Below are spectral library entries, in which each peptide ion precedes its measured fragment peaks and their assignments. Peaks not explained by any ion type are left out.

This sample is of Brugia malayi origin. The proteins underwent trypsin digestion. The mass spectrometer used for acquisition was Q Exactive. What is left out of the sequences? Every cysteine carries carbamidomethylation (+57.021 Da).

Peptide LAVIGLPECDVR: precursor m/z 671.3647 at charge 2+
102.055	79	immonium E
133.042	47	immonium C(cam)
143.117	103	internal-AV-CO
157.133	293	a(2)
158.092	144	y(1)-NH3
171.112	159	internal-AV
175.118	337	y(1)
183.149	72	internal-LP-CO
185.128	727	b(2)
185.164	180	internal-VI-CO
199.107	74	internal-PE-CO
211.144	51	internal-LP
213.159	55	internal-VI
227.102	86	internal-PE
270.180	113	internal-VIG
274.186	505	y(2)
276.064	67	internal-CD
284.196	508	b(3)
340.185	102	internal-LPE
341.217	123	internal-AVIG
369.285	113	a(4)
387.133	65	internal-PEC
388.172	88	y(6)++
397.280	59	b(4)
426.305	89	a(5)
454.300	131	b(5)
502.158	174	internal-PECD
529.768	65	y(9)++
539.390	51	a(6)
549.241	54	y(4)
567.385	57	b(6)
758.306	51	y(6)-NH3
775.337	999	y(6)
888.421	128	y(7)
945.442	782	y(8)
1058.526	349	y(9)
1157.594	62	y(10)
Estimated probability: 99%

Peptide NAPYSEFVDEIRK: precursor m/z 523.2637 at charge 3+
102.055	105	immonium E
112.087	57	immonium R-NH3
120.081	445	immonium F
129.102	92	y(1)-H2O
130.086	53	y(1)-NH3
136.076	472	immonium Y
147.113	62	y(1)
158.092	978	a(2)
186.087	298	b(2)
189.087	54	internal-SE-CO
215.103	45	internal-VD
217.082	110	internal-SE
233.092	39	internal-YS-H2O
233.128	514	internal-PY-CO
245.077	62	internal-DE
251.102	47	internal-YS
261.123	222	internal-PY
286.187	53	y(2)-NH3
303.213	43	y(2)
330.144	65	internal-PYS-H2O
330.688	39	y(5)++
348.155	78	internal-PYS
364.150	71	internal-SEF
416.297	127	y(3)
461.569	490	y(11)+++
477.197	71	internal-PYSE
485.250	43	y(12)+++
545.340	166	y(4)
561.793	182	y(9)++
624.265	74	internal-PYSEF
643.323	214	y(10)++
660.366	231	y(5)
691.850	999	y(11)++
759.435	171	y(6)
906.501	138	y(7)
1035.541	73	y(8)
1122.578	262	y(9)
1285.644	90	y(10)
Estimated probability: 99%